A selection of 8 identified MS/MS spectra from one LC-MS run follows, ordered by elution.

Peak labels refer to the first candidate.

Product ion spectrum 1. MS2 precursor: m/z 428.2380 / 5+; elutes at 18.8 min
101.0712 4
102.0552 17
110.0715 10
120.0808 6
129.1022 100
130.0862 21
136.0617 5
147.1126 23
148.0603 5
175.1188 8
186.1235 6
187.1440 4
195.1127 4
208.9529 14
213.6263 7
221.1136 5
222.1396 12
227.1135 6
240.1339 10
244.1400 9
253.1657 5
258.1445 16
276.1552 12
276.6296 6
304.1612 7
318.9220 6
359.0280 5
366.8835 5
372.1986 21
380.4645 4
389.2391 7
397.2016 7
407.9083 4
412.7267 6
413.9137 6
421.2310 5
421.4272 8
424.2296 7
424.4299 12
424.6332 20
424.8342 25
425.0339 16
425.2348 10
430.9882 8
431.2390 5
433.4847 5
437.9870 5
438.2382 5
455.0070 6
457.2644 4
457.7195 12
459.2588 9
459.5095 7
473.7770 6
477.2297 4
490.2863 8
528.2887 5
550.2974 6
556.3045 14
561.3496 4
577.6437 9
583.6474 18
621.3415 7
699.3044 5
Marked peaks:
| m/z | ion |
|---|---|
| 129.1022 | y1-18 |
| 424.8342 | p-17^5 |
| 147.1126 | y1 |
| 130.0862 | y1-17 |
| 372.1986 | b3 |
| 424.6332 | p-18^5 |
| 583.6474 | b15^3 |
| 102.0552 | imm. E |
| 425.0339 | p-17^5+i |
| 258.1445 | y2-18 |
| 556.3045 | y14^3 |
| 276.1552 | y2 |
| 425.2348 | p-17^5+2i |
| 244.1400 | b2 |
| 490.2863 | y4 |
| 389.2391 | y3 |
| 621.3415 | b16^3 |
| 227.1135 | b2-17 |
| 366.8835 | b10^3 |
| 528.2887 | b5 |
| 457.2644 | b8^2 |
| 101.0712 | imm. Q |
Rank 1: SRQVGKEKGKYKEETIEK (prob. 99%)
Backbone bonds with an ion: 10 of 17 | Protein: Large ribosomal subunit protein uL24 (RPL26, P61254) | Residues the ladder does not order: S1-R2, K6-K8, G9-K10, Y11-E14

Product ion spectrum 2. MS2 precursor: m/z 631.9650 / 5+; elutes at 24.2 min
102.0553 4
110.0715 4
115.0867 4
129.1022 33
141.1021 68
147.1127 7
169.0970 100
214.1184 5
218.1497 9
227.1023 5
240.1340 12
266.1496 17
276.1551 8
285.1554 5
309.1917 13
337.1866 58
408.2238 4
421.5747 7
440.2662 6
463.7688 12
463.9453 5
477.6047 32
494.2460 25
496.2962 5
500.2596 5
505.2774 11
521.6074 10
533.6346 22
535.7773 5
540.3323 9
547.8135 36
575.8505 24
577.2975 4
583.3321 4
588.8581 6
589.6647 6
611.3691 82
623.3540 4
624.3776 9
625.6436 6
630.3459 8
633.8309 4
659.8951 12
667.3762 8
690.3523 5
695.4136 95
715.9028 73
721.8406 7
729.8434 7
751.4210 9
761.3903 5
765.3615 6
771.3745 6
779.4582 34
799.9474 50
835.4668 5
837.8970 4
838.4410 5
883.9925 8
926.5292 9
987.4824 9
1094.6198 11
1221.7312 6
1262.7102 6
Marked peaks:
| m/z | ion |
|---|---|
| 169.0970 | int(AP) |
| 695.4136 | b15^2 |
| 611.3691 | b13^2 |
| 715.9028 | y14^2 |
| 141.1021 | int(AP-28) |
| 337.1866 | int(APAP) |
| 799.9474 | y16^2 |
| 547.8135 | y10^2 |
| 779.4582 | b17^2 |
| 129.1022 | y1-18 |
| 477.6047 | y14^3 |
| 575.8505 | b12^2 |
| 533.6346 | y16^3 |
| 266.1496 | int(PAP) |
| 240.1340 | int(AAP) |
| 659.8951 | b14^2 |
| 463.7688 | y8^2 |
| 1094.6198 | y10 |
| 505.2774 | int(PAPAPA) |
| 926.5292 | y8 |
| 751.4210 | y15^2 |
| 540.3323 | b11^2 |
| 667.3762 | y13^2 |
| 276.1551 | y2 |
| 883.9925 | y18^2 |
| 630.3459 | y5 |
| 147.1127 | y1 |
| 421.5747 | y12^3 |
| 440.2662 | b14^3 |
| 1221.7312 | b13 |
| 1262.7102 | y12 |
| 589.6647 | y18^3 |
| 214.1184 | int(AAA) |
| 463.9453 | b15^3 |
| 285.1554 | int(AAAA) |
| 227.1023 | b2-17 |
| 496.2962 | b16^3 |
| 835.4668 | y17^2 |
| 102.0553 | imm. E |
| 583.3321 | y11^2 |
Rank 1: KDVKKPVAAAAAAPAPAPAPAPAPAPAKPKEEK (prob. 99%)
Backbone bonds with an ion: 17 of 32 | Protein: Myosin light chain 1/3, skeletal muscle isoform (MYL1, P05976) | Residues the ladder does not order: K1-A11, P24-A25, P26-K28, P29-E31

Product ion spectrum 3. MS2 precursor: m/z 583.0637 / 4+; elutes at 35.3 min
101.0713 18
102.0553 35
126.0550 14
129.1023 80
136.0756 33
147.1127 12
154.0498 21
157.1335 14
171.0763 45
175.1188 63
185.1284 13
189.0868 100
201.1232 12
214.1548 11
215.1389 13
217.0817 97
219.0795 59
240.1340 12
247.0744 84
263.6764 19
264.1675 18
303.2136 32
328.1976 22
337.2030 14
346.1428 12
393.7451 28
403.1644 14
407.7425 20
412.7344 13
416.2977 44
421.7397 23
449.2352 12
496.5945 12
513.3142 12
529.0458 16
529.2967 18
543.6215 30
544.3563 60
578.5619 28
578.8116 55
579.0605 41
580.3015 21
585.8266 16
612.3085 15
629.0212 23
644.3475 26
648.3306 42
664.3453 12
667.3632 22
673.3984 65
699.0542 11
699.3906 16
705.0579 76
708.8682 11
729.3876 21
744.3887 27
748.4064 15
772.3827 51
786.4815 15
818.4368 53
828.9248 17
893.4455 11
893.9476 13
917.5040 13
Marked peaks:
| m/z | ion |
|---|---|
| 189.0868 | a2 |
| 217.0817 | b2 |
| 705.0579 | y17^3 |
| 673.3984 | y5 |
| 175.1188 | y1 |
| 544.3563 | y4 |
| 578.8116 | p-17^4 |
| 772.3827 | b13^2 |
| 416.2977 | y3 |
| 579.0605 | p-17^4+i |
| 102.0553 | imm. E |
| 303.2136 | y2 |
| 578.5619 | p-18^4 |
| 393.7451 | y6^2 |
| 744.3887 | y12^2 |
| 644.3475 | y10^2 |
| 421.7397 | b7^2 |
| 629.0212 | y15^3 |
| 328.1976 | y5-18^2 |
| 667.3632 | y16^3 |
| 580.3015 | y9^2 |
| 729.3876 | b6 |
| 264.1675 | y4-17^2 |
| 529.2967 | y17^4+i |
| 101.0713 | imm. Q |
| 828.9248 | b14^2 |
| 585.8266 | b10^2 |
| 529.0458 | y17^4 |
| 786.4815 | y6 |
| 337.2030 | y5^2 |
| 157.1335 | int(IA-28) |
| 412.7344 | b7-18^2 |
| 893.9476 | b15^2+i |
| 185.1284 | int(IA) |
| 496.5945 | y12^3 |
| 513.3142 | int(IDRK) |
| 708.8682 | y11^2 |
| 893.4455 | b15^2 |
Rank 1: SEIDRKIAEKDEEIEQLKR (prob. 99%)
Backbone bonds with an ion: 14 of 18 | Protein: Myosin-3 (MYH3, P11055) | Residues the ladder does not order: S1-E2, R5-K6, D11-E13

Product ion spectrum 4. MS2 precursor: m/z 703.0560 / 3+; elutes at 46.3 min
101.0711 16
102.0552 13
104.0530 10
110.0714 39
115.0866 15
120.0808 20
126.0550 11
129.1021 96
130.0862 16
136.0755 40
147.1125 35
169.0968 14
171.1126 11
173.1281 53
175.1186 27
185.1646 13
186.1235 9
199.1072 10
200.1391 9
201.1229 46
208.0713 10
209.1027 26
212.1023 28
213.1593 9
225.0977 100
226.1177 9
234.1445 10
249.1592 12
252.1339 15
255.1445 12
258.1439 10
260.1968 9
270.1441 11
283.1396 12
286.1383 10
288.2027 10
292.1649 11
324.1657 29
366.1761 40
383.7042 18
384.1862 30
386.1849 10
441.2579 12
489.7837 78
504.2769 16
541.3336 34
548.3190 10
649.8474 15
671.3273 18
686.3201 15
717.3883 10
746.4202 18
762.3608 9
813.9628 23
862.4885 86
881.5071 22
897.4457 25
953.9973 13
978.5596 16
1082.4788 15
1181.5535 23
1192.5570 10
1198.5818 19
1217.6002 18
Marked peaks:
| m/z | ion |
|---|---|
| 129.1021 | y1-18 |
| 862.4885 | y18^2 |
| 489.7837 | y10^2 |
| 366.1761 | b5-18 |
| 147.1125 | y1 |
| 541.3336 | y5 |
| 384.1862 | b5 |
| 212.1023 | b3 |
| 813.9628 | y17^2 |
| 881.5071 | y9 |
| 130.0862 | y1-17 |
| 978.5596 | y10 |
| 252.1339 | int(PAT-18) |
| 283.1396 | b4 |
| 441.2579 | y9^2 |
| 255.1445 | a4 |
| 270.1441 | int(PAT) |
| 292.1649 | int(PPP) |
| 548.3190 | int(PPPKGA) |
| 260.1968 | y2 |
| 226.1177 | int(GPA) |
Rank 1: GGPATPPPKGAPTPPAATPPSLK (prob. 90%)
Backbone bonds with an ion: 9 of 22 | Protein: Nascent polypeptide-associated complex subunit alpha, muscle-specific form (NACA, E9PAV3) | Residues the ladder does not order: G1-P3, P7-T13, P15-T18, P19-S21

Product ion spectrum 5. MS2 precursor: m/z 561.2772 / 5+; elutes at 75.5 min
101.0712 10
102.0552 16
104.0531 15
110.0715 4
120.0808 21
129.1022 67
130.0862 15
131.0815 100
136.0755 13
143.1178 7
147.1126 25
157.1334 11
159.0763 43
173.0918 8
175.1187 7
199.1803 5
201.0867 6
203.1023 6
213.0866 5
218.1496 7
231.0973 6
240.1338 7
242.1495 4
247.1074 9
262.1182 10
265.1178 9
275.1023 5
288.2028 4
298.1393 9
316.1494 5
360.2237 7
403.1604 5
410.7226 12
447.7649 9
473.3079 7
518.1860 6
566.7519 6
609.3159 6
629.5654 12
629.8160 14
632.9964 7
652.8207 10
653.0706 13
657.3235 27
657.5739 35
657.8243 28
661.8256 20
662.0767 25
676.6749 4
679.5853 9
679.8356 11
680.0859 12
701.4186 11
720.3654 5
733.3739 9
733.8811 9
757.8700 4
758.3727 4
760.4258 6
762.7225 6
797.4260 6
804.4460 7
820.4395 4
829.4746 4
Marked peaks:
| m/z | ion |
|---|---|
| 131.0815 | a2 |
| 129.1022 | y1-18 |
| 159.0763 | b2 |
| 147.1126 | y1 |
| 120.0808 | imm. F |
| 102.0552 | imm. E |
| 130.0862 | y1-17 |
| 104.0531 | imm. M |
| 101.0712 | imm. Q |
| 733.8811 | y12^2+i |
| 733.3739 | y12^2 |
| 218.1496 | y2 |
| 632.9964 | y16^3 |
| 804.4460 | y7 |
| 797.4260 | y13^2 |
| 609.3159 | y15^3 |
| 676.6749 | y17^3 |
Rank 1: SAETEKEMATMKEEFQKTKDELAK (prob. 90%)
Backbone bonds with an ion: 9 of 23 | Residues the ladder does not order: S1-A2, E3-E7, T10-M11, E13-K17, T18-L22

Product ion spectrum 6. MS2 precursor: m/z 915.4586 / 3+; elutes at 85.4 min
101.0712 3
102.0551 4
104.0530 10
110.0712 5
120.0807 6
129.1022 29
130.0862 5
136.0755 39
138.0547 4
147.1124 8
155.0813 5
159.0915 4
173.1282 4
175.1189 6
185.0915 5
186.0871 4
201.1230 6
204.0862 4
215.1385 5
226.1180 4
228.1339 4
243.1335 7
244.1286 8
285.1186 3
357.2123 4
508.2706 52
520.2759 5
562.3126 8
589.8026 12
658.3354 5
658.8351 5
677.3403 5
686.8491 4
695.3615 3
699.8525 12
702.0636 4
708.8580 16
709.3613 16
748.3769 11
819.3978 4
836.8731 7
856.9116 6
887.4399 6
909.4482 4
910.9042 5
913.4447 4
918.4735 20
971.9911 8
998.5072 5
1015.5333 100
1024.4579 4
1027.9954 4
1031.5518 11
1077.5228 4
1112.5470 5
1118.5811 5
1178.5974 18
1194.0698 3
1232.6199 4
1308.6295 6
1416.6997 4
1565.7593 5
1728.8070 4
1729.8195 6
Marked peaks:
| m/z | ion |
|---|---|
| 1015.5333 | y9 |
| 508.2706 | y9^2 |
| 136.0755 | imm. Y |
| 129.1022 | y1-18 |
| 918.4735 | b8 |
| 1178.5974 | y10 |
| 709.3613 | b14-18^2+i |
| 708.8580 | b14-18^2 |
| 589.8026 | y10^2 |
| 1031.5518 | b9 |
| 748.3769 | y6 |
| 104.0530 | imm. M |
| 147.1124 | y1 |
| 562.3126 | y4 |
| 244.1286 | b2 |
| 201.1230 | int(LS) |
| 856.9116 | y16^2 |
| 520.2759 | b4 |
| 1112.5470 | y21^2 |
| 155.0813 | int(PG) |
| 658.8351 | b13-18^2+i |
| 130.0862 | y1-17 |
| 1565.7593 | b15 |
| 658.3354 | b13-18^2 |
| 1118.5811 | b10 |
| 677.3403 | y5 |
| 226.1180 | b2-18 |
| 357.2123 | b3 |
| 913.4447 | b17^2 |
| 186.0871 | int(AN) |
| 173.1282 | int(LS-28) |
| 1232.6199 | b12 |
| 1416.6997 | b14-18 |
| 909.4482 | p-17^3 |
| 819.3978 | b7 |
| 101.0712 | imm. Q |
| 1194.0698 | y22^2 |
Rank 1: KDLYANNVLSGGTTMYPGIADRMQK picked at isotope +1 (prob. 90%)
Backbone bonds with an ion: 15 of 24 | Residues the ladder does not order: K1-D2, A5-N7, T13-M15, G18-I19, R22-Q24

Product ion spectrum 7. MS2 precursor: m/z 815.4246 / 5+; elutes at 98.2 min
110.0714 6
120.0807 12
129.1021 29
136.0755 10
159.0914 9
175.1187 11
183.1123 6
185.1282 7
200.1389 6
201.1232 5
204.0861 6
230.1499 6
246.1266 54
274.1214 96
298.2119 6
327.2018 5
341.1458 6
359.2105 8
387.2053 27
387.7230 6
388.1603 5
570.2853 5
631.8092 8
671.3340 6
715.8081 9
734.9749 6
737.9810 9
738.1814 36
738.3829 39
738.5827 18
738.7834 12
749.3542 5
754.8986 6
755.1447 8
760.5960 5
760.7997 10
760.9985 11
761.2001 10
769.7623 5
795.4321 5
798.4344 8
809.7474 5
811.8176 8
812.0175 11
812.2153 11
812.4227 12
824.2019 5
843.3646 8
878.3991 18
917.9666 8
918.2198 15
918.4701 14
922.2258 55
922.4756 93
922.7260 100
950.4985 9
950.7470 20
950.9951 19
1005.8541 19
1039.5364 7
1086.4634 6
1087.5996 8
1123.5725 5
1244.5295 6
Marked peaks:
| m/z | ion |
|---|---|
| 274.1214 | b2 |
| 246.1266 | a2 |
| 738.3829 | y32^5+2i |
| 738.1814 | y32^5+i |
| 387.2053 | b3 |
| 1005.8541 | y26^3 |
| 738.5827 | y32^5+3i |
| 812.4227 | p-17^5+3i |
| 812.2153 | p-17^5+2i |
| 760.9985 | y33^5+2i |
| 812.0175 | p-17^5+i |
| 175.1187 | y1 |
| 760.7997 | y33^5+i |
| 761.2001 | y33^5+3i |
| 737.9810 | y32^5 |
| 811.8176 | p-17^5 |
| 359.2105 | y5^2 |
| 798.4344 | y20^3 |
| 1039.5364 | y27^3 |
| 387.7230 | y6^2 |
| 341.1458 | int(PNE) |
| 671.3340 | int(PNETKT) |
| 110.0714 | imm. H |
| 327.2018 | int(KTP) |
| 570.2853 | int(PNETK) |
| 760.5960 | y33^5 |
Rank 1: C[Carbamidomethyl]IIPNETKTPGAMEHSLVLHQLRC[Carbamidomethyl]NGVLEGIRIC[Carbamidomethyl]R picked at isotope +1 (prob. 85%)
Backbone bonds with an ion: 8 of 34 | Protein: Myosin-3 (MYH3, P11055) | Residues the ladder does not order: C1-I2, P4-K8, P10-H15, S16-E29, I31-C34

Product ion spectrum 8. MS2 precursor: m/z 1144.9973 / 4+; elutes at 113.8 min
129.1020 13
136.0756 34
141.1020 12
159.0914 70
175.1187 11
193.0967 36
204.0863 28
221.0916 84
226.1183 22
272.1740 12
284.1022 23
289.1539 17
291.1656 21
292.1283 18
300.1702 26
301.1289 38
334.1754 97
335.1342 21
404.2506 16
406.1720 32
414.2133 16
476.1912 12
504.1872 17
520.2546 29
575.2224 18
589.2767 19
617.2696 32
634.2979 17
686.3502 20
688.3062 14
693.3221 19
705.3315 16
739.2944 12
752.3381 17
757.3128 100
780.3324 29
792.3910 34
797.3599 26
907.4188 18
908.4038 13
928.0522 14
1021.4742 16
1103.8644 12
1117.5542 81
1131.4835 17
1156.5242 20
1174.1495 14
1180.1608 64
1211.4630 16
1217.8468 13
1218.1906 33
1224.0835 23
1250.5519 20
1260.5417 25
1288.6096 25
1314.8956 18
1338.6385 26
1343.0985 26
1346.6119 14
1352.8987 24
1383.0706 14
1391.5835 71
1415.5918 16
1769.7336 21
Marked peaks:
| m/z | ion |
|---|---|
| 757.3128 | int(PQTWED) |
| 334.1754 | b3 |
| 221.0916 | b2 |
| 1117.5542 | y10 |
| 1391.5835 | y25^2 |
| 159.0914 | imm. W |
| 1180.1608 | y31^3 |
| 301.1289 | int(WN) |
| 193.0967 | a2 |
| 792.3910 | y7 |
| 136.0756 | imm. Y |
| 1218.1906 | y32^3+i |
| 406.1720 | int(NYGA) |
| 617.2696 | b5-17 |
| 520.2546 | b4 |
| 780.3324 | b6-17 |
| 300.1702 | int(IW) |
| 797.3599 | b6 |
| 1260.5417 | y34^3 |
| 1352.8987 | y36^3 |
| 226.1183 | int(PQ) |
| 1769.7336 | y31^2 |
| 291.1656 | y3 |
| 335.1342 | int(NYG) |
| 693.3221 | y6 |
| 292.1283 | int(YGA) |
| 907.4188 | y8 |
| 1314.8956 | y35^3 |
| 634.2979 | b5 |
| 1131.4835 | y20^2 |
| 1021.4742 | b9-17 |
| 414.2133 | int(IWN) |
| 404.2506 | y4 |
| 928.0522 | y25^3 |
| 1383.0706 | y25-17^2 |
| 1346.6119 | y12 |
| 1217.8468 | y32^3 |
| 129.1020 | y1-18 |
| 272.1740 | int(IW-28) |
Rank 1: GYIWNYGAIPQTWEDPGHNDKHTGC[Carbamidomethyl]C[Carbamidomethyl]GDNDPIDVC[Carbamidomethyl]EIGSK picked at isotope +1 (prob. 90%)
Backbone bonds with an ion: 16 of 39 | Protein: Inorganic pyrophosphatase (PPA1, Q15181) | Residues the ladder does not order: G1-Y2, G7-A8, P10-D15, P16-D20, K21-D28, N29-D30, P31-I32, C35-E36, G38-K40

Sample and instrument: The sample originates from Homo sapiens. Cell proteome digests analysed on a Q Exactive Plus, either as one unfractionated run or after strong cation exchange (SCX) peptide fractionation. Enzyme: trypsin. Fragmentation | HCD.